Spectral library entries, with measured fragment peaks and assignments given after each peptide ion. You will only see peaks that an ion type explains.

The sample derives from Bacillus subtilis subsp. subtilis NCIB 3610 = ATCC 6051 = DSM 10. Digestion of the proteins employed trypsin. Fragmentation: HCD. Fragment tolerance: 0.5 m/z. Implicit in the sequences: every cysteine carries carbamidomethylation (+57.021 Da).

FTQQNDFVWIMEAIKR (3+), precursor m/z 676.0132
221.2 100 a2+
231.1 28 b2-H2O+
249.1 87 b2+
359.2 26 b3-H2O+
487.2 38 y4+
524.2 29 y8++
616.3 42 y5+
734.2 26 b6+
747.4 100 y6+
748.4 40 y6+ M+1
825.9 38 y13++
860.4 45 y7+
881.3 43 b7+
1046.4 40 y8+
Est. probability: 99%